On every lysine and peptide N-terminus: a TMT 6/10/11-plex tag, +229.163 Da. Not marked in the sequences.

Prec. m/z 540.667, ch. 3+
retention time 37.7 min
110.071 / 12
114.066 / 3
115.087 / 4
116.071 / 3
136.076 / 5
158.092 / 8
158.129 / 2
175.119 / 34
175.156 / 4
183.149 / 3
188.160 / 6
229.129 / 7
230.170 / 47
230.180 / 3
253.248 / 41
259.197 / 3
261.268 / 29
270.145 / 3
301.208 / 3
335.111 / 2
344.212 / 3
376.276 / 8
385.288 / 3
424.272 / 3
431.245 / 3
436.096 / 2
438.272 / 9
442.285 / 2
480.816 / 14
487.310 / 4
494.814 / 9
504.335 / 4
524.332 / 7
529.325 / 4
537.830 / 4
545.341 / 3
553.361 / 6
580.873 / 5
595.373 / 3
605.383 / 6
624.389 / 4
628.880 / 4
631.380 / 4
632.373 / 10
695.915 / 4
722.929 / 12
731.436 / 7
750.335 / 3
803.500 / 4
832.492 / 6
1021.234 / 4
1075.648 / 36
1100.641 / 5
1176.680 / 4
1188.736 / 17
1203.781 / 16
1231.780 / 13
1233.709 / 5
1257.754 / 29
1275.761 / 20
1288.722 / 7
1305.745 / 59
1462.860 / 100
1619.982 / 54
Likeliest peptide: GGSKSISISVAR (0.99)
Formula: C64[13C]8H128N18[15N]2O21 | Calculated mass: 1618.9772 Da | Precursor neutral mass: 1618.979 Da | Residues the ladder does not order: G1-G2, V10-A11
Fragment assignments: 175.119 [y1], 545.341 [y5], 632.373 [y6], 832.492 [y8], 595.373 [y9++], 344.212 [b2], 431.245 [b3], 438.272 [b5++], 494.814 [b6++], 1075.648 [b7], 1188.736 [b8], 1275.761 [b9], 158.092 [y1-NH3], 229.129 [y2-NH3], 529.325 [b7-H2O++], 1257.754 [b9-H2O], 259.197 [a1], 1619.982 [prec], 230.170 [intact tag]

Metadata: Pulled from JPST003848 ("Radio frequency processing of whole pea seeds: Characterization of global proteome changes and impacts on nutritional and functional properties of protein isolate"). Source organism: Lathyrus oleraceus subsp. oleraceus. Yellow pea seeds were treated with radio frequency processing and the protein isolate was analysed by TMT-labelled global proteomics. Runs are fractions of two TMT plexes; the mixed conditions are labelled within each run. Conditions of this sample: material: seed protein isolate. The digestion used trypsin. Instrument | Q Exactive.